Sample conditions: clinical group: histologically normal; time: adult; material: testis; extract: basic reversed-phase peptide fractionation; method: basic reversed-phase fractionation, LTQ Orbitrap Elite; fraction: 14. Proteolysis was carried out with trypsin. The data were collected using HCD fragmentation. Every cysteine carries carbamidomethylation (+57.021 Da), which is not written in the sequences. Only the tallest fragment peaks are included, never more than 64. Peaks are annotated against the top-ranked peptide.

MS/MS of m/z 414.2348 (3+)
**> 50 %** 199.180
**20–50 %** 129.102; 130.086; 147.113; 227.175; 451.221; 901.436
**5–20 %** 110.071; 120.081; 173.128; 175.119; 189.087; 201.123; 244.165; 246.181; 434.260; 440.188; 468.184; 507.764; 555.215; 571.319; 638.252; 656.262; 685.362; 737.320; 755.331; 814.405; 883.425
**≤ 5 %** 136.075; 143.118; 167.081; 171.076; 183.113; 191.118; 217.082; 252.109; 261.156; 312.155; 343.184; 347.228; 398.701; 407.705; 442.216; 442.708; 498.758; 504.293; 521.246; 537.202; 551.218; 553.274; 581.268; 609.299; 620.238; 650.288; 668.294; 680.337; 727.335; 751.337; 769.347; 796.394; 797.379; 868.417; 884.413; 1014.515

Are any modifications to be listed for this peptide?
No, there is none to report.

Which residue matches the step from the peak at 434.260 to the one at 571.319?
The gap amounts to 137.059; the matching residue is histidine (H) at residue mass 137.059.

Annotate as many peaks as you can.
147.113 y1+ +K | 246.181 y2+ +V | 347.228 y3+ +T | 434.260 y4+ +S | 571.319 y5+ +H | 685.362 y6+ +N | 343.184 y6++ | 814.405 y7+ +E | 407.705 y7++ | 901.436 y8+ +S | 451.221 y8++ | 1014.515 y9+ +L | 507.764 y9++ | 227.175 b2+ +LL | 129.102 y1-H2O+ | 130.086 y1-NH3+ | 796.394 y7-H2O+ | 797.379 y7-NH3+ | 398.701 y7-H2O++ | 883.425 y8-H2O+ | 884.413 y8-NH3+ | 442.216 y8-H2O++ | 442.708 y8-NH3++ | 498.758 y9-H2O++ | 199.180 a2+ | 171.076 ST-H2O internal | 173.128 LS-CO internal | 183.113 LS-H2O internal | 189.087 ST internal | 201.123 LS internal | 217.082 SE internal | 252.109 NH internal | 440.188 NHST internal | 468.184 SENH internal | 110.071 immonium H

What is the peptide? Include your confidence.
LLLSENHSTVK, probability 0.99

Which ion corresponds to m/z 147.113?
The peak at m/z 147.113 comes from y1+, that is, the last residue (K), charge 1+.

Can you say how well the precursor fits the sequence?
Taking 414.2347 as the calculated m/z, the error equals +0.2 ppm.

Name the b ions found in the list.
b2.

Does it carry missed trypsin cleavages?
No missed cleavages.